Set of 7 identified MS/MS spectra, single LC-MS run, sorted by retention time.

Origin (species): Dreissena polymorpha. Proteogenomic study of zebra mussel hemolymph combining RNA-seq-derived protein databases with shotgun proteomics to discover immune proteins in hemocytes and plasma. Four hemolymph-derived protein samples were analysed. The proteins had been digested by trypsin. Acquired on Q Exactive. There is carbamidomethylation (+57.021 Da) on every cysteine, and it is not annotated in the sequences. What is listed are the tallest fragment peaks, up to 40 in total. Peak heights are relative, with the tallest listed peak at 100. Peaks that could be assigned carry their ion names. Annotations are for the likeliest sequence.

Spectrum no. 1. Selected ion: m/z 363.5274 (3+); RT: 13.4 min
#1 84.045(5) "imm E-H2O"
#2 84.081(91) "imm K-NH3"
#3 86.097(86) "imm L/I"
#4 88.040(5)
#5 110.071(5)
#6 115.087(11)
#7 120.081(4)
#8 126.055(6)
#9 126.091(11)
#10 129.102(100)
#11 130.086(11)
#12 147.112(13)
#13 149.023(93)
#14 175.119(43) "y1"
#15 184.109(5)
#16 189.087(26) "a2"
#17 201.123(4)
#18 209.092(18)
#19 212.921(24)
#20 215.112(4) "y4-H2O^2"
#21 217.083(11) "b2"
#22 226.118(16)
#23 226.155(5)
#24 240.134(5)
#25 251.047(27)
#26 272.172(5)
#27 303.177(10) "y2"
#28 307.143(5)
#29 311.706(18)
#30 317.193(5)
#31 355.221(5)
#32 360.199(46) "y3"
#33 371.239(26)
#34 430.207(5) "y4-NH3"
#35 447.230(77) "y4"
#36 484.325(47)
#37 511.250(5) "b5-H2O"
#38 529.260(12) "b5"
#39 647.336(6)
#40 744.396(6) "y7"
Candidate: SEKPSLSGQR, near certain
Mods: none

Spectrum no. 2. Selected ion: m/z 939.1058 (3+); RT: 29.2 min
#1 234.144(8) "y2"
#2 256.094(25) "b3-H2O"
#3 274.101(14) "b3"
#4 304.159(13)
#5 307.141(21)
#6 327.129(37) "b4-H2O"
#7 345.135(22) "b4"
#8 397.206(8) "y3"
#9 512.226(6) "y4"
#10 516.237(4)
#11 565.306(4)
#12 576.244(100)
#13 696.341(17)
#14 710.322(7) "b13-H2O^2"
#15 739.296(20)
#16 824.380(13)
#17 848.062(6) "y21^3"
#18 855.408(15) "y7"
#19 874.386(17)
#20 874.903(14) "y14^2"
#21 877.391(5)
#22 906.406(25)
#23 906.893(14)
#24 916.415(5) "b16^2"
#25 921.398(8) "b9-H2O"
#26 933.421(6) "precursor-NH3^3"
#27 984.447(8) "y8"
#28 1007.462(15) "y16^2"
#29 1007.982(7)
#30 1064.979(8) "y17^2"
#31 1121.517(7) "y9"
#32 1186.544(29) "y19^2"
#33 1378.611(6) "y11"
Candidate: DASAVGWDHQEKLEQHESQKDYSK, very likely
Mods: none

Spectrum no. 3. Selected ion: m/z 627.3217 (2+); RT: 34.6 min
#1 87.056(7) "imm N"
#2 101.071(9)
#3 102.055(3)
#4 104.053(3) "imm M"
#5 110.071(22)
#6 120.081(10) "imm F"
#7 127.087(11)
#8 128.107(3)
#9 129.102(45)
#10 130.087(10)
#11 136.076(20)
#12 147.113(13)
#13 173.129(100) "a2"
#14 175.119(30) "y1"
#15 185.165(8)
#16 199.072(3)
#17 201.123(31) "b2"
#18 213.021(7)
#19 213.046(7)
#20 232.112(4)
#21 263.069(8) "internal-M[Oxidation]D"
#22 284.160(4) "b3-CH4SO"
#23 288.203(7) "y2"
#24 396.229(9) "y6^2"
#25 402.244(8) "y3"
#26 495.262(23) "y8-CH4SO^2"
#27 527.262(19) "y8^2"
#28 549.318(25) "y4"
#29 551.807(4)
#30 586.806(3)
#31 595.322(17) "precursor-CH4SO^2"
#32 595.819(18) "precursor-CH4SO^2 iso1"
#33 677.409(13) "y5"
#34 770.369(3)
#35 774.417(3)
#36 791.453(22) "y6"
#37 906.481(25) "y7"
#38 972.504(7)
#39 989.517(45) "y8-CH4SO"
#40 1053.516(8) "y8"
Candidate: SIM[Oxidation]DNKFNIR, near certain
Mods: oxidation on M3

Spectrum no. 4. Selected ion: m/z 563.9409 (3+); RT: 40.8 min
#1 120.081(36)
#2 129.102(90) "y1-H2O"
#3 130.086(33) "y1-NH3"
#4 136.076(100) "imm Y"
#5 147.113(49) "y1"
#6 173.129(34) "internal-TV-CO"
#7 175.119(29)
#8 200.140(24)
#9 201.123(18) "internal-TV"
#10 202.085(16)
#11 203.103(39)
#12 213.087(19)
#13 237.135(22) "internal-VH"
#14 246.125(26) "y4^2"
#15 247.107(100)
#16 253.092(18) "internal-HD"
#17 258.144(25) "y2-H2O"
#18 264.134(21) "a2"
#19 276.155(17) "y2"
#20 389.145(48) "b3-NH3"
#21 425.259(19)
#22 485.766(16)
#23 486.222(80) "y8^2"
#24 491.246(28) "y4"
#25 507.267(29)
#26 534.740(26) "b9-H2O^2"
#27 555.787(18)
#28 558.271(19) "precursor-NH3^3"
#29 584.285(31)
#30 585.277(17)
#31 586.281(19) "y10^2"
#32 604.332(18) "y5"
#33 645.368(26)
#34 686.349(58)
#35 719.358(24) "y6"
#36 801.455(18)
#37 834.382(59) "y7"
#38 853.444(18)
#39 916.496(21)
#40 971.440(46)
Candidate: QYNLTVHDDLSQEK, near certain
Mods: none

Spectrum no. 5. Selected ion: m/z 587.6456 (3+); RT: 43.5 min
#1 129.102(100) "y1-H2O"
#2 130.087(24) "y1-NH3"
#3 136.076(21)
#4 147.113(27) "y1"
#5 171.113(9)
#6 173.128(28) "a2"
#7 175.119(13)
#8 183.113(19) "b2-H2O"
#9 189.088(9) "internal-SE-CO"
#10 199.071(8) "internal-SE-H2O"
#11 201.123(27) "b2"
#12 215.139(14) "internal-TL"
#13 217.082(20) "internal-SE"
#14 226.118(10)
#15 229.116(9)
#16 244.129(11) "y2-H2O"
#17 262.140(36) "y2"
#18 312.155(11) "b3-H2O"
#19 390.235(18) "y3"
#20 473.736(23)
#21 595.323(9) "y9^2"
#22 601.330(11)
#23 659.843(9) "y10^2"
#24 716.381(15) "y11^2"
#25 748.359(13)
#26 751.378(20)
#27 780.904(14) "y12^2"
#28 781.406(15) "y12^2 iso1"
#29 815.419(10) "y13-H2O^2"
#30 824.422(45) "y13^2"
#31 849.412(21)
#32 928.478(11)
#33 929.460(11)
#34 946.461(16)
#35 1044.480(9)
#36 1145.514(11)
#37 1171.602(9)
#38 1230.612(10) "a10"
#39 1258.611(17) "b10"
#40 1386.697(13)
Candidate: ISELEDRWQTLKDK, near certain
Mods: none

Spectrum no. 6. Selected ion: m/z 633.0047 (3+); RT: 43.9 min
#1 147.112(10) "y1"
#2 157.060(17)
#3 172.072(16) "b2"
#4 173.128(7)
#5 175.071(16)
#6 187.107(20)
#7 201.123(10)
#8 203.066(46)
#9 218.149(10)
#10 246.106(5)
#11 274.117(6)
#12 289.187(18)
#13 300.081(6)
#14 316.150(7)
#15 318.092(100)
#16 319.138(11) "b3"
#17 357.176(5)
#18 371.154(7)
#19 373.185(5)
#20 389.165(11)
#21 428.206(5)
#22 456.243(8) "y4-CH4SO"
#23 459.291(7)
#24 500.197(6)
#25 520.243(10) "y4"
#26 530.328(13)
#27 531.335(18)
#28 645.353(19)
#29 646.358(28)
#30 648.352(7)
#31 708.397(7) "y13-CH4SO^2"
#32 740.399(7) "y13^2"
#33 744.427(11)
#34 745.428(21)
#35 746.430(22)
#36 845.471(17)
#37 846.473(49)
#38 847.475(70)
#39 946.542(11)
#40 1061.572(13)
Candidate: GNFVGPTILHNVKPEM[Oxidation]K, very likely
Mods: oxidation on M16

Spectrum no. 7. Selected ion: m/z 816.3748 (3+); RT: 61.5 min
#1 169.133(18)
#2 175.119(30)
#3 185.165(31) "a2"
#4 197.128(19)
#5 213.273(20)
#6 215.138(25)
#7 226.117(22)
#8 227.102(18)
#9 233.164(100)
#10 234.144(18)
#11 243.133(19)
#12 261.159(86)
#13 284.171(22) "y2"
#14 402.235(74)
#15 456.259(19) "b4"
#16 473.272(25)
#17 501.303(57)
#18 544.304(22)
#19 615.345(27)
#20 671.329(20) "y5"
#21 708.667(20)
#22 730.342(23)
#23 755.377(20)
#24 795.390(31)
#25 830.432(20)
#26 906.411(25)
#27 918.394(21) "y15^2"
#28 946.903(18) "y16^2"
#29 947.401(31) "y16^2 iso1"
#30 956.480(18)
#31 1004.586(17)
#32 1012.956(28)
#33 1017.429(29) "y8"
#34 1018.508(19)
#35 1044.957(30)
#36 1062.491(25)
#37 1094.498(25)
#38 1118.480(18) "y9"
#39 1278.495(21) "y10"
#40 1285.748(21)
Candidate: VLWGVGPQGFQCTACDQCVHK, very likely
Mods: only the fixed ones